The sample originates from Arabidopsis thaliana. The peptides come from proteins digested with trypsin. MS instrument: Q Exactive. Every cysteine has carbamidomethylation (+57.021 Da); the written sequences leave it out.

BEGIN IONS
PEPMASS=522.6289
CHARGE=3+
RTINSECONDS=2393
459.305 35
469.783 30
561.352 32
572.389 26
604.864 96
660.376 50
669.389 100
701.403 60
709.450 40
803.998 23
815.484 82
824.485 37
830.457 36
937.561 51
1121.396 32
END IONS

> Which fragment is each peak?
459.305 is y4, 572.389 is y5, 709.450 is y6, 824.485 is y7, 937.561 is y8, 561.352 is y10++, 604.864 is y11++, 669.389 is y12++, 660.376 is y12-H2O++

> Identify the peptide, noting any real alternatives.
DIESALLDHLGVKR
Match confidence: almost certain

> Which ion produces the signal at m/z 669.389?
The ion observed at m/z 669.389 is y12++. It represents the last 12 residues (ESALLDHLGVKR), charge 2+.

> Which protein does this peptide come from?
NADH dehydrogenase [ubiquinone] flavoprotein 2, mitochondrial (At4g02580, O22769), residues 142 to 155 (other genes whose proteins hold it: 2).

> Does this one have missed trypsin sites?
1 in total, after K13.